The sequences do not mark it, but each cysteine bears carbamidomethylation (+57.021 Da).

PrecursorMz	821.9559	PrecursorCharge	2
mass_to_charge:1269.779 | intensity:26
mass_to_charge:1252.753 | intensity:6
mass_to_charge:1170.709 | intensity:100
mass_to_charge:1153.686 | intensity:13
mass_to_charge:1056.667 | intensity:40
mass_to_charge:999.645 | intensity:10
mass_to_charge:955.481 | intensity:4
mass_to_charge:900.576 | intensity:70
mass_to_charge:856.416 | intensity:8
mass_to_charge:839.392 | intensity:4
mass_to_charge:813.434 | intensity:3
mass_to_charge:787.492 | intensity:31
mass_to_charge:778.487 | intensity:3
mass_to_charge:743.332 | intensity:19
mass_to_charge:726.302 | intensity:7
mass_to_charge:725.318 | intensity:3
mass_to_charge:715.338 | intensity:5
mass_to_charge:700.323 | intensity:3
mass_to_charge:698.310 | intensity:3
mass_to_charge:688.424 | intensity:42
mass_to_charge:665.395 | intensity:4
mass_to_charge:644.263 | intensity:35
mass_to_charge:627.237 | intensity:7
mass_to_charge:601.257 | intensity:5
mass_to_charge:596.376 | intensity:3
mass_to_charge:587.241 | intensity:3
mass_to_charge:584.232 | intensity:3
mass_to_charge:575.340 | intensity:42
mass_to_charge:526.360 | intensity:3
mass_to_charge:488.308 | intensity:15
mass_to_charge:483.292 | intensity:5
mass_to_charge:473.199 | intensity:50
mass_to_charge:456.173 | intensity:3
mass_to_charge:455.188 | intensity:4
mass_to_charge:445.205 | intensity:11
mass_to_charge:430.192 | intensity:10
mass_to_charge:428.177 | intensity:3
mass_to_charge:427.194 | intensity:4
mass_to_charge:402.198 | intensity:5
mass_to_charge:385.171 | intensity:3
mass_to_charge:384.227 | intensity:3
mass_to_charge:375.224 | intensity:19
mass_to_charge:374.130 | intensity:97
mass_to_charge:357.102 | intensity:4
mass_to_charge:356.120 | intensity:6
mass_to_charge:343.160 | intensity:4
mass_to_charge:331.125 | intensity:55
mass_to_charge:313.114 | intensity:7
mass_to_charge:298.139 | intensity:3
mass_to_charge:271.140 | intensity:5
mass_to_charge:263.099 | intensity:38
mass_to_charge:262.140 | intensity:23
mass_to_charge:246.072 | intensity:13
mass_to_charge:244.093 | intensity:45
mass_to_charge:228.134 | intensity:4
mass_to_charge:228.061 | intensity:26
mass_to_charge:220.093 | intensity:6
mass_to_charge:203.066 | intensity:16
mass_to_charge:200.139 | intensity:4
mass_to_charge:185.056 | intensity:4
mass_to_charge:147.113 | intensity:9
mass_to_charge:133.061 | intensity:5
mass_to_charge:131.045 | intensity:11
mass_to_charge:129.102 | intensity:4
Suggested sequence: (+43.01)-SDQVNGVLVLSLLDK (confidence 0.99)
Calculated monoisotopic mass: 1641.8938 Da
Precursor error: +2.1 ppm
Matched intensity: 82%
Protein's organism: Homo sapiens
Order taken from the database: none
Assigned peaks: {"129.102": "y1-H2O", "131.045": "b1", "147.113": "y1", "200.139": "internal QV-CO", "228.061": "b2-H2O", "228.134": "internal QV", "244.093": "internal DQ", "246.072": "b2", "262.140": "y2", "271.140": "internal VNG", "343.160": "internal DQV", "356.120": "b3-H2O", "357.102": "b3-NH3", "374.130": "b3", "375.224": "y3", "384.227": "internal NGVL", "445.205": "a4", "455.188": "b4-H2O", "456.173": "b4-NH3", "473.199": "b4", "488.308": "y4", "575.340": "y5", "587.241": "b5", "627.237": "b6-NH3", "644.263": "b6", "688.424": "y6", "715.338": "a7", "725.318": "b7-H2O", "726.302": "b7-NH3", "743.332": "b7", "787.492": "y7", "813.434": "precursor-NH3++", "839.392": "b8-NH3", "856.416": "b8", "900.576": "y8", "955.481": "b9", "999.645": "y9", "1056.667": "y10", "1153.686": "y11-NH3", "1170.709": "y11", "1252.753": "y12-NH3", "1269.779": "y12"}

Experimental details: This one is from Homo sapiens. Experimental condition: strain: U2OS; treatment: hydroxyurea; time: 24 h; extract: His10-SUMO-2 conjugate purification (denaturing). Proteolysis: trypsin. How were the ions fragmented? By HCD.